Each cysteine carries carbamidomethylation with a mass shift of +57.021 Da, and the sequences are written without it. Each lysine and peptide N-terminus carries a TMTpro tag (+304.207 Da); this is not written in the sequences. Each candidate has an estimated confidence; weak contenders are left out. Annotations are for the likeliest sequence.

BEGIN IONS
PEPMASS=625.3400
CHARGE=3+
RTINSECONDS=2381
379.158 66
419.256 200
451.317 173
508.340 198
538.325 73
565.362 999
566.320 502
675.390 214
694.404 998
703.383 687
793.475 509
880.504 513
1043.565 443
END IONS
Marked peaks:
- 451.317: y1
- 508.340: y2
- 565.362: y3
- 694.404: y4
- 793.475: y5
- 880.504: y6
- 1043.565: y7
- 419.256: b1
- 566.320: b2
- 703.383: b3
- 538.325: a2
- 675.390: a3
- 379.158: QYS internal
Peptide: NFHQYSVEGGK, 99%
PTMs: only the fixed ones
Monoisotopic mass: 1872.9979 Da
Intensity explained: 100%
Bond coverage: 10 of 10
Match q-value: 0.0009
From protein: Protein S100-A14 (S100A14, Q9HCY8)
Organism: Homo sapiens
Measured neutral mass: 1872.998 Da

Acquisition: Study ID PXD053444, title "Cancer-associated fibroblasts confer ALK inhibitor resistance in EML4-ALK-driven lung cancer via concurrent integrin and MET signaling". Species sampled: Homo sapiens. Sample conditions: run type: fraction series; extract: whole proteome (no phospho-enrichment); tmt channels: vehicle (DMSO) or ALK inhibitor (AL1), monoculture or coculture with fibroblasts, 4 replicates each; fraction: 16. Proteins were cut into peptides with trypsin. Run on Q Exactive.